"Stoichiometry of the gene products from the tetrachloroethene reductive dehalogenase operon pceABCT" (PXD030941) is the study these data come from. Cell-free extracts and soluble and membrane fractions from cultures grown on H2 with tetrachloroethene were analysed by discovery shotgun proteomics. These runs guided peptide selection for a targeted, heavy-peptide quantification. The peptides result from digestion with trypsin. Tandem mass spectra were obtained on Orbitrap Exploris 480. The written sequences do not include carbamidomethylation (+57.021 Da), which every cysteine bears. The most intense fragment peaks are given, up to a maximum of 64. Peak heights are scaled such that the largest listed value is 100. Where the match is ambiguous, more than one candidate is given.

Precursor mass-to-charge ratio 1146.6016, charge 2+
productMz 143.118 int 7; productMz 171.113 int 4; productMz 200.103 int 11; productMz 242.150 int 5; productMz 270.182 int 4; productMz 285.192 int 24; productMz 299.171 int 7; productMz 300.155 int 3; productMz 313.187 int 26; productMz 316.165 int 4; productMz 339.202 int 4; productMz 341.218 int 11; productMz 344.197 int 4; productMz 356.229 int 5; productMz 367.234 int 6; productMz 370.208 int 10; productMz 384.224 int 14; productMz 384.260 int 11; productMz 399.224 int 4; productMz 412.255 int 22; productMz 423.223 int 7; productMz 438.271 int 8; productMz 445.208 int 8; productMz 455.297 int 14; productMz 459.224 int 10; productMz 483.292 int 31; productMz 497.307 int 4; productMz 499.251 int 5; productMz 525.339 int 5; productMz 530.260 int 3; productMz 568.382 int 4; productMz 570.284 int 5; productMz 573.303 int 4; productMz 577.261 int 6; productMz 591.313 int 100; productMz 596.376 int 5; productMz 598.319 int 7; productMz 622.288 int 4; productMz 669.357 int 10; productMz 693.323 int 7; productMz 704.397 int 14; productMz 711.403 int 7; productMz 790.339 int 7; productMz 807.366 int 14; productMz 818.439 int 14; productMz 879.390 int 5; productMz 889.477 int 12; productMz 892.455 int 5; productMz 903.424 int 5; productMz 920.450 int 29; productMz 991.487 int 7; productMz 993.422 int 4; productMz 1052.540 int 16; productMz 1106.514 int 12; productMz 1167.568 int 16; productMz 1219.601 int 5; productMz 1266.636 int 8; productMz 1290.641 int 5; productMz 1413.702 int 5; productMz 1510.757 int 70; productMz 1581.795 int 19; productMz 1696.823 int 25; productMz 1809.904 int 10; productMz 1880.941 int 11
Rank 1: AAGIVAIDAPFVDYANIPAFEK
Conf.: firm
Mods: none
Molecular formula: C108H162N24O31
Theoretical neutral mass: 2291.1838 Da
Precursor mass error: +2.1 ppm
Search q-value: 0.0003
Fragment matches:
m/z 143.118: internal GI-CO
m/z 171.113: internal GI
m/z 200.103: b3
m/z 242.150: internal AGI
m/z 270.182: internal GIV
m/z 285.192: a4
m/z 299.171: internal ANI
m/z 300.155: internal AID
m/z 313.187: b4
m/z 316.165: internal APF
m/z 341.218: internal AGIV
m/z 344.197: internal PFV
m/z 384.260: a5
m/z 399.224: internal VAID
m/z 412.255: b5
m/z 423.223: y3
m/z 445.208: internal PAFE
m/z 455.297: a6
m/z 459.224: internal PFVD
m/z 483.292: b6
m/z 568.382: a7
m/z 573.303: y5-H2O
m/z 591.313: y5
m/z 596.376: b7
m/z 622.288: internal PFVDY
m/z 693.323: internal PFVDYA
m/z 704.397: y6
m/z 711.403: b8
m/z 818.439: y7
m/z 889.477: y8
m/z 1052.540: y9
m/z 1167.568: y10
m/z 1266.636: y11
m/z 1413.702: y12
m/z 1510.757: y13
m/z 1581.795: y14
m/z 1696.823: y15
m/z 1809.904: y16
m/z 1880.941: y17